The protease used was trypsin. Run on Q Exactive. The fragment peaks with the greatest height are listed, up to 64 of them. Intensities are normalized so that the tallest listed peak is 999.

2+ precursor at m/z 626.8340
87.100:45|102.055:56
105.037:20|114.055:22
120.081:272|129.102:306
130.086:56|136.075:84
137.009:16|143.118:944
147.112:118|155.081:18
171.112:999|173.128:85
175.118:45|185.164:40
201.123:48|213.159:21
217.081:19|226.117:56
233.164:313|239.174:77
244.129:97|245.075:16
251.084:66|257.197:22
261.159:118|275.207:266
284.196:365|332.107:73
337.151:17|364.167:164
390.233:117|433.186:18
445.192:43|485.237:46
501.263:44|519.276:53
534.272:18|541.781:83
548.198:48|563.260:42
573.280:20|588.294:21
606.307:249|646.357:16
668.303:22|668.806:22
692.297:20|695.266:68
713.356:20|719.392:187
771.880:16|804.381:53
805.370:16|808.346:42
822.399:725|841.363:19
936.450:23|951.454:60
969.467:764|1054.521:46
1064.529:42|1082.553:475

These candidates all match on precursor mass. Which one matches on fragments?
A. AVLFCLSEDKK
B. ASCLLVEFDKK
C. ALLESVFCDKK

Option A, AVLFCLSEDKK.

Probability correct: 99%
Ions assigned: imm E 102.055; imm F 120.081; y_1-H2O 129.102; y_1-NH3 130.086; a_2 143.118; y_1 147.112; b_2 171.112; internal LS-CO 173.128; internal VL-CO 185.164; internal LS 201.123; internal VL 213.159; internal SE 217.081; internal LF-CO 233.164; internal DK 244.129; internal ED 245.075; internal FC 251.084; y_2-H2O 257.197; internal LF 261.159; y_2 275.207; b_3 284.196; internal SED 332.107; internal LFC 364.167; y_3 390.233; internal LSED 445.192; y_8++ 485.237; y_4-H2O 501.263; y_4 519.276; b_5 534.272; y_9++ 541.781; y_5-H2O 588.294; y_5 606.307; y_6 719.392; y_7-NH3 805.370; y_7 822.399; y_8-H2O 951.454; y_8 969.467; y_9 1082.553